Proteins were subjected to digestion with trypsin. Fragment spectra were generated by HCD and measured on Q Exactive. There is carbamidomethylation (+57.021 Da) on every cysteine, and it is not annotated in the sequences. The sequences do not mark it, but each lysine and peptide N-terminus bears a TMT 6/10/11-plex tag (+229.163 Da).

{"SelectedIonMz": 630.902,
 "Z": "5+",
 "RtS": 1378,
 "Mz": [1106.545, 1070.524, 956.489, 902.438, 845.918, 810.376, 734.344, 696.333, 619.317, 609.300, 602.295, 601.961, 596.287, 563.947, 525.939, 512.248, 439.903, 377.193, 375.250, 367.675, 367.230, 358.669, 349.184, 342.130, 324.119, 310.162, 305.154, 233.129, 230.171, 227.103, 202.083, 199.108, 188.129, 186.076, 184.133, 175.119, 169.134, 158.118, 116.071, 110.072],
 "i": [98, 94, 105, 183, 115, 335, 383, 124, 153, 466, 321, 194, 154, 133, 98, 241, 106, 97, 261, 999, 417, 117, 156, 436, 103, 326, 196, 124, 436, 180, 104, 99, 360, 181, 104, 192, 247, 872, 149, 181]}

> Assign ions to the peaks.
175.119 (y1), 349.184 (y3), 512.248 (y4), 609.300 (y5), 305.154 (y5++), 696.333 (y6), 810.376 (y7), 367.230 (b1), 619.317 (b3), 310.162 (b3++), 734.344 (b4), 367.675 (b4++), 439.903 (b7+++), 563.947 (b10+++), 902.438 (b11++), 601.961 (b11+++), 358.669 (b4-H2O++), 199.108 (internal-PE-CO), 202.083 (internal-NS), 227.103 (internal-PE), 324.119 (internal-DPE-H2O), 342.130 (internal-DPE), 956.489 (internal-PEKEQD), 110.072 (imm. H), 230.171 (intact tag), 602.295 (b11+++ 13C)

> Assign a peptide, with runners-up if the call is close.
HHDDPEKEQDNPEDPVNSPYSSR
Est. probability: 99%
Could also be: none found

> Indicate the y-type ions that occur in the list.
y1, y3, y4, y5, y6 and y7.

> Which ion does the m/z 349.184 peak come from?
m/z 349.184: y3, the last 3 residues (SSR), charge 1+.

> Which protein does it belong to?
Glucose-6-phosphate exchanger SLC37A2 (Slc37a2, Q9WU81), residues 243 to 265.